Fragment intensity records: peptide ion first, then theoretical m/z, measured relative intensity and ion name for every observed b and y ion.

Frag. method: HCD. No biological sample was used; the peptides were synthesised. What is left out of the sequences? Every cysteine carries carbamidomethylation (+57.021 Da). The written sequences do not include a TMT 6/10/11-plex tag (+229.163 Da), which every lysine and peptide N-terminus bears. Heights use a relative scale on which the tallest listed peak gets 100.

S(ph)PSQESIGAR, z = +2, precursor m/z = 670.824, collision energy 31
175.119  38 y1, 246.156  3 y2,
303.178  11 y3, 397.169  80 b1,
416.262  8 y4, 472.743  1 y9++,
503.294  26 y5, 632.336  9 y6,
709.312  1 b4, 760.395  9 y7,
838.355  7 b5, 847.427  6 y8,
925.387  2 b6, 944.480  100 y9,
1095.492  3 b8, 1166.529  4 b9

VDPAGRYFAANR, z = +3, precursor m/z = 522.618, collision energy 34
175.119  4 y1, 329.239  2 b1,
360.199  1 y3, 413.243  3 b6++,
431.236  3 y4, 444.266  50 b2,
541.318  1 b3, 561.794  100 y10++,
568.309  1 b8++, 578.305  3 y5,
603.827  2 b9++, 612.355  2 b4,
639.346  2 b10++, 696.367  3 b11++,
741.368  3 y6

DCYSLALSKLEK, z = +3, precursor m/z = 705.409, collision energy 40
345.197  82 b1, 376.276  93 y1,
488.334  11 y4++, 505.228  50 b2,
505.318  56 y2, 531.850  30 y5++,
588.392  25 y6++, 618.402  58 y3,
623.910  26 y7++, 668.291  39 b3,
680.452  15 y8++, 723.968  22 y9++,
748.913  33 b9++, 755.323  82 b4,
868.407  76 b5, 869.976  21 b11++,
885.515  28 y11++, 939.444  100 b6,
975.660  14 y4, 1052.528  53 b7,
1062.692  36 y5, 1139.560  21 b8,
1175.776  22 y6, 1246.813  22 y7,
1359.898  7 y8, 1446.930  8 y9

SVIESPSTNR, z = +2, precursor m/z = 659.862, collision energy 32
175.119  32 y1, 289.162  4 y2,
317.202  35 b1, 390.210  2 y3,
416.271  39 b2, 477.242  2 y4,
529.355  34 b3, 574.294  20 y5,
658.397  100 b4, 661.326  80 y6,
745.429  72 b5, 790.369  35 y7,
842.482  2 b6, 903.453  48 y8,
929.514  18 b7, 1002.521  35 y9,
1030.562  12 b8, 1144.605  22 b9